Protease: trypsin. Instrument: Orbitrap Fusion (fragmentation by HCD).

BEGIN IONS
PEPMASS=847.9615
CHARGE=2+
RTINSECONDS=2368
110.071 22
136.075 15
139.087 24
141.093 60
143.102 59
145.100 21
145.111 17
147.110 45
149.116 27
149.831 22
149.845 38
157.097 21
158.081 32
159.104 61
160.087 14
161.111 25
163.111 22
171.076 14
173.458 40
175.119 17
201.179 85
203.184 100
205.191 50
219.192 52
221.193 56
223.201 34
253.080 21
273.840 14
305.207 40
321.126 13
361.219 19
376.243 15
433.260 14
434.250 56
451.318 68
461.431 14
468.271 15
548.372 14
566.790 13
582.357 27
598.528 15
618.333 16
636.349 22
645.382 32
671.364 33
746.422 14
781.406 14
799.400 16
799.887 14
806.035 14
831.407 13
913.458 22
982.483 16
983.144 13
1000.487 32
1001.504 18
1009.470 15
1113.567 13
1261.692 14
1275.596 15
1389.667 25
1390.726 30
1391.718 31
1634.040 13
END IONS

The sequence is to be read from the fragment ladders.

The precursor ion at m/z 847.9615 carries charge 2+, so its neutral mass is 1693.908 Da.

Starting from water plus a proton (19.018), the y series reads from the C-terminus:
y1 451.318: +432.300 = K(+304.21)
y2 582.357: +131.039 = M
y ion 1261.692: +679.335 = an unassigned stretch
Intact peptide (MH+) less the final y ion: 433.22 = E with the terminal +304.21

Here is the b series, read from the N-terminus and starting from a proton (1.007):
b1 434.250: +433.243 = E with the terminal +304.21
b3 636.349: +202.099 = perhaps T + T
b4 799.400: +163.051 = Y
b5 913.458: +114.058 = N
b6 1000.487: +87.029 = S
b7 1113.567: +113.080 = L/I
Subtracting water and the last b ion from MH+: 563.34 = possibly K(+304.21) + M (order not shown)

That gives [+304.2054]-E{202.099}YNSLMK[+304.2054]; these steps do not settle the rest. Read L as L or I.

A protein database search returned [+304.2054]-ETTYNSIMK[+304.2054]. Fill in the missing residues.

Gap 202.099 -> TT (202.095)
Calculated mass 1693.917 Da; observed 1693.908 Da.

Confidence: confident, 99%
Assigned peaks: y1+ 451.318; b1+ 434.250; b6+ 1000.487; y2+ 582.357; b5+ 913.458; b3+ 636.349; b3-H2O+ 618.333; b6-H2O+ 982.483; b4+ 799.400; imm(Y) 136.075; b4-H2O+ 781.406; y8+ 1261.692; b7+ 1113.567